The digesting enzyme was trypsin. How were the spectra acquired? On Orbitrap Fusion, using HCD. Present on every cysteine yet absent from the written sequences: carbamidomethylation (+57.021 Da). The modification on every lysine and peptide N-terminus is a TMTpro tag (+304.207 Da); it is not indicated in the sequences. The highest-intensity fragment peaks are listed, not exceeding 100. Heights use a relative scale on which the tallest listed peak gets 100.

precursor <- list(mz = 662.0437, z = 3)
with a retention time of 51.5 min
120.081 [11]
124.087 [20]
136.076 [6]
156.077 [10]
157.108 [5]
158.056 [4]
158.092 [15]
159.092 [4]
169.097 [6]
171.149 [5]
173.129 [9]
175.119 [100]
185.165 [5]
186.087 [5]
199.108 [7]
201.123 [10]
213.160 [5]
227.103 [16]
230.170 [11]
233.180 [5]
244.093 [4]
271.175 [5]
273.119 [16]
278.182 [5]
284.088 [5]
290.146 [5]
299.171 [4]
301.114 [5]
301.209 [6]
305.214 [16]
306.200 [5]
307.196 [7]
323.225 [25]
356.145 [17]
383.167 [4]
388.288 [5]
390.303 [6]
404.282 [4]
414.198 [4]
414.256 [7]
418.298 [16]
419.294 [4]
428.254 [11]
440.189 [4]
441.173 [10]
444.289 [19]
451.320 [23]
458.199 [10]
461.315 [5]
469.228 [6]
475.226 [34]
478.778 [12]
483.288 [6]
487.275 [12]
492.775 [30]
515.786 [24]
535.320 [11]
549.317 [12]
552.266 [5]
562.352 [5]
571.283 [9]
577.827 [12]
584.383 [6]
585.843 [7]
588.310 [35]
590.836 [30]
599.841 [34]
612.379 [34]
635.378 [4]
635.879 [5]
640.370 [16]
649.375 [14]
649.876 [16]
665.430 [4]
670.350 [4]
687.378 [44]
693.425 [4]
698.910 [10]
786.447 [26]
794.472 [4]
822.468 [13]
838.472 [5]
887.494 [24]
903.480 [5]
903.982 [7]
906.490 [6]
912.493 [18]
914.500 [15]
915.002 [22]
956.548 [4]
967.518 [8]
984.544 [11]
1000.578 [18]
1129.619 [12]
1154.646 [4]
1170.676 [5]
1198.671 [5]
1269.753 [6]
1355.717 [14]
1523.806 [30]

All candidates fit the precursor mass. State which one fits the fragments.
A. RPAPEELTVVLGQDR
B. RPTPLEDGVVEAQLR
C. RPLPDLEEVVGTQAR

(A)
b and y ions matched: 20 for A, 3 for B and 3 for C.

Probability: 99%
Identified fragments: 157.108 y1-H2O | 158.092 y1-NH3 | 169.097 int PA | 173.129 int TV-CO | 175.119 y1 | 185.165 int VL-CO | 186.087 int GQ | 199.108 int PE-CO | 201.123 int TV | 213.160 int VL | 227.103 int PE | 244.093 int QD | 271.175 b2-NH3++ | 273.119 y2-NH3 | 290.146 y2 | 299.171 int LGQ | 301.114 int GQD | 305.214 cleaved tag | 306.200 b3-H2O++ | 356.145 int PEE | 414.198 int LGQD | 428.254 b5++ | 458.199 y4-NH3 | 461.315 b1 | 469.228 int PEEL | 475.226 y4 | 492.775 b6++ | 549.317 b7++ | 571.283 y5-NH3 | 588.310 y5 | 590.836 b8-H2O++ | 599.841 b8++ | 612.379 b3-NH3 | 640.370 b9-H2O++ | 649.375 b9++ | 649.876 b9++ isotope | 670.350 y6-NH3 | 687.378 y6 | 698.910 b10++ | 786.447 y7 | 838.472 b5-NH3 | 887.494 y8 | 956.548 a6 | 967.518 b6-NH3 | 984.544 b6 | 1000.578 y9 | 1129.619 y10 | 1170.676 a8 | 1198.671 b8 | 1355.717 y12 | 1523.806 y14